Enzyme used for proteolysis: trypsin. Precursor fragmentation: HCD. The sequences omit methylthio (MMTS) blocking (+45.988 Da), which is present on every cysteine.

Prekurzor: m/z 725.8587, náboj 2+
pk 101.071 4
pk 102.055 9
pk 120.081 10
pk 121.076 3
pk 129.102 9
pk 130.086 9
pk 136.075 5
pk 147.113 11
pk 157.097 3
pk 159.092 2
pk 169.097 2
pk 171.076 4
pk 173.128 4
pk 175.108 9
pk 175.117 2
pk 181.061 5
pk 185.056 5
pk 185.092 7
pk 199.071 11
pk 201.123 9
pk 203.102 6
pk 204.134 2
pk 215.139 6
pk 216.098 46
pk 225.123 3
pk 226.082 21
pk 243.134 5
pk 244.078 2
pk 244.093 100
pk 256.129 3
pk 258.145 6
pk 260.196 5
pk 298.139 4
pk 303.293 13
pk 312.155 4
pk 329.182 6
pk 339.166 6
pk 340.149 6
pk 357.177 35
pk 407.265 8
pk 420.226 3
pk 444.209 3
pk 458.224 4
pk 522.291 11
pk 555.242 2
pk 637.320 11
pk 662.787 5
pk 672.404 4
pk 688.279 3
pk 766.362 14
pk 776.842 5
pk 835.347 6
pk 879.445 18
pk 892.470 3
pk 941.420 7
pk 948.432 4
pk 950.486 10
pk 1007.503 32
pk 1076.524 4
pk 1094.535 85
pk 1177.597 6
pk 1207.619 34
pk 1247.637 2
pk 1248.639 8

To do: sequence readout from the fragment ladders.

The precursor appears at m/z 725.8587 with charge 2+; its neutral mass is 1449.703 Da.

We read the y series from the C-terminus, starting from water plus a proton (19.018):
y1 147.113: +128.095 = K
y2 260.196: +113.083 = L/I
y3 407.265: +147.069 = F
y4 522.291: +115.026 = D
y5 637.320: +115.029 = D
y6 766.362: +129.042 = E
y7 879.445: +113.083 = L/I
y8 950.486: +71.041 = A
y9 1007.503: +57.017 = G
y10 1094.535: +87.032 = S
y11 1207.619: +113.084 = L/I
Difference between MH+ and the last y ion: 243.09 = tentatively D + Q, or E + N, or G + W, order unknown

From the N-terminus, the b series, with one proton (1.007) as its origin:
b2 244.093: +243.086 = tentatively D + Q, or E + N, or G + W, order unknown
b3 357.177: +113.084 = L/I
b4 444.209: +87.032 = S

So far the sequence reads <gap 243.086>LSGALEDDFLK, with masses in place of the unread parts. Leu and Ile weigh the same, so both are written L.

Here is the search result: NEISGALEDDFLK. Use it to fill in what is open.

Gap 243.086 -> NE (243.086)
The whole peptide comes to 1449.699 Da, against 1449.703 measured.

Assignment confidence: confident, 99%
Assigned peaks: 244.093 b2, 1094.535 y10, 216.098 a2, 357.177 b3, 1207.619 y11, 1007.503 y9, 226.082 b2-H2O, 879.445 y7, 766.362 y6, 147.113 y1, 637.320 y5, 522.291 y4, 120.081 imm(F), 950.486 y8, 130.086 y1-NH3, 129.102 y1-H2O, 201.123 internal-IS, 102.055 imm(E), 407.265 y3, 215.139 internal-EI-CO, 258.145 internal-ISG, 339.166 b3-H2O, 329.182 a3, 340.149 b3-NH3, 260.196 y2, 243.134 internal-EI, 1076.524 y10-H2O, 173.128 internal-IS-CO, 225.123 internal-EI-H2O, 444.209 b4, 555.242 b6-NH3